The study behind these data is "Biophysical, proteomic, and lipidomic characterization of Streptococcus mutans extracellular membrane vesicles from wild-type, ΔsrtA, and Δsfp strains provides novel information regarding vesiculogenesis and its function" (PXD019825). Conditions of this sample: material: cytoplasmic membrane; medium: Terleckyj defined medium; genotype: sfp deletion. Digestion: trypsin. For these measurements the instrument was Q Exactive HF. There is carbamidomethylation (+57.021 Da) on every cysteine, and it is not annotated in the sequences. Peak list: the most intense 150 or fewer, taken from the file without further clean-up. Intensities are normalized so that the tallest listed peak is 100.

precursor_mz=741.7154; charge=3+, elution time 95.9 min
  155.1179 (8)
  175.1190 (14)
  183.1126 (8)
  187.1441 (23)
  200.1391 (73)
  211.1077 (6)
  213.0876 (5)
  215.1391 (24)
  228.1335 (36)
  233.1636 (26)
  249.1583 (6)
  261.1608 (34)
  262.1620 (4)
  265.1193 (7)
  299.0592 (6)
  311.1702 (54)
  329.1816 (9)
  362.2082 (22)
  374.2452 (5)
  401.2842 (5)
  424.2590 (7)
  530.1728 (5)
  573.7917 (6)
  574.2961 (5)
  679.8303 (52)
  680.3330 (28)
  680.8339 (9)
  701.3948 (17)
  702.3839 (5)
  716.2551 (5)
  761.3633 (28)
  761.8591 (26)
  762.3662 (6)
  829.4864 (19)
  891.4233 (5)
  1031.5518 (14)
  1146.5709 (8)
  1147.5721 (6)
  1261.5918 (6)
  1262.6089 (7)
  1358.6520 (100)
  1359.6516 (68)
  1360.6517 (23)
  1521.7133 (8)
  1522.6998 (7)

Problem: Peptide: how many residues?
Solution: It contains 19 residues.

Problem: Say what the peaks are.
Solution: y1 = 175.1190; internal LT-CO = 187.1441; a2 = 200.1391; b2-NH3 = 211.1077; internal PD = 213.0876; internal LT = 215.1391; b2 = 228.1335; internal LF-CO = 233.1636; internal LF = 261.1608; internal LF iso1 = 262.1620; b3-H2O = 311.1702; b3 = 329.1816; internal TLF = 362.2082; internal LFL = 374.2452; y3 = 401.2842; b4-H2O = 424.2590; internal PDDSD = 530.1728; y10++ = 573.7917; y10++ iso1 = 574.2961; y12++ = 679.8303; y12++ iso1 = 680.3330; y12++ iso2 = 680.8339; y6 = 701.3948; y13++ = 761.3633; y13++ iso1 = 761.8591; y13++ iso2 = 762.3662; y7 = 829.4864; y15++ = 891.4233; y9 = 1031.5518; y10 = 1146.5709; y10 iso1 = 1147.5721; y11 = 1261.5918; b11-NH3 = 1262.6089; y12 = 1358.6520; y12 iso1 = 1359.6516; y12 iso2 = 1360.6517; y13 = 1521.7133

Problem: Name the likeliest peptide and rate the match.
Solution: {"NLTLFLYPDDSDKNGELLR": "99%"}

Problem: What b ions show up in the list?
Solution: b2 and b3.

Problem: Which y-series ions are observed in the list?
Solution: y1, y3, y6, y7, y9, y10, y11, y12, y13 and y15.